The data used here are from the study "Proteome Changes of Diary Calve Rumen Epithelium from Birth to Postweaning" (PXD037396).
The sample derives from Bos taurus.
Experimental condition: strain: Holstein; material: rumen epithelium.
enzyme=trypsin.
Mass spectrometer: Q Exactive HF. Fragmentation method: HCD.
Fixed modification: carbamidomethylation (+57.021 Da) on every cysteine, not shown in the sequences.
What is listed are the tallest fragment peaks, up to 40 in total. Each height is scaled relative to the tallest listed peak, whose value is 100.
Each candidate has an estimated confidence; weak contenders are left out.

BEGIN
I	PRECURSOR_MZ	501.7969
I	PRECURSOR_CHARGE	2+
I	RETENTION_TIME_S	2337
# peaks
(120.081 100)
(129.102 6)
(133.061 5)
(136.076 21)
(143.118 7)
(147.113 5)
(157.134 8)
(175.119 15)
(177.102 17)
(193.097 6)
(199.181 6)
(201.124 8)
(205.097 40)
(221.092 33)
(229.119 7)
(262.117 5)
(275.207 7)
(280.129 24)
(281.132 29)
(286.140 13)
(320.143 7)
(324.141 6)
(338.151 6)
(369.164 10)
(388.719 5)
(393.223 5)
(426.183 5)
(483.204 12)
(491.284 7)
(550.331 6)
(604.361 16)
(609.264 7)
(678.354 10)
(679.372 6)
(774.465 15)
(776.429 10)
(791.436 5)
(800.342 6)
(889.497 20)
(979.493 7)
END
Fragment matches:
mz,ion
129.102,y1-H2O
147.113,y1
201.124,a2
229.119,b2
275.207,y2
286.140,b3
491.284,y4
604.361,y5
774.465,y7
889.497,y8
Best candidate: IDGILTDKK - very high
Modifications: none | Molecular formula: C44H79N11O15 | Theoretical neutral mass: 1001.5757 Da | Bonds covered: 7 of 8 | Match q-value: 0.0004 | Protein match: 17beta-estradiol 17-dehydrogenase (HSD17B13, Q29RS1) | Location: 247-255 | Species: Bos taurus | Observed mass: 1001.579 Da | Peptide ends: one end was not made by the enzyme | Residues the ladder does not order: T6-D7